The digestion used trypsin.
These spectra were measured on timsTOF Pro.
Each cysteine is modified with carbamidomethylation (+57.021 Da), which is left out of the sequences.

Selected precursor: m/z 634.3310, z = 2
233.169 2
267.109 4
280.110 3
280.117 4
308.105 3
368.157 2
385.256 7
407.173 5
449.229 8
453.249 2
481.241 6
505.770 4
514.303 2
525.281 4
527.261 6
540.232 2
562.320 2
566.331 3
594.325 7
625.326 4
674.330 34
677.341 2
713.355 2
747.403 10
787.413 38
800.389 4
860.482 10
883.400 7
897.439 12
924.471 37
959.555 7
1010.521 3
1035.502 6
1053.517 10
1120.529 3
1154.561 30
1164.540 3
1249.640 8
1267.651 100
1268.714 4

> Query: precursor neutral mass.
From (m/z − 1.00728) × 2 we get 1266.647 Da.

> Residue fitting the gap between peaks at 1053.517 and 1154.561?
Gap of 101.044 observed, consistent with residue mass 101.048 for threonine (T).

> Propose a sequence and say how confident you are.
ITEHLCEPLR (0.99)

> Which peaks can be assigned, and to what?
ion	m/z
y3	385.256
y4	514.303
y5	674.330
y6	787.413
y7	924.471
y8	1053.517
y8 2+	527.261
y9	1154.561
b4	481.241
b5	594.325
b7	883.400
y8-H2O	1035.502
a4	453.249
a5	566.331
precursor-H2O 2+	625.326
precursor	1267.651
int EH	267.109
int TEH	368.157

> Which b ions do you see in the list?
b4, b5 and b7.

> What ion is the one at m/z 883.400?
The signal at m/z 883.400 corresponds to b7, namely the first 7 residues (ITEHLCE), charge 1+.

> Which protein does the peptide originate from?
AP complex subunit beta (XAT740_LOCUS27647, A0A815BT83, Adineta ricciae), residues 114 to 123; it is shared, with other genes numbering 19.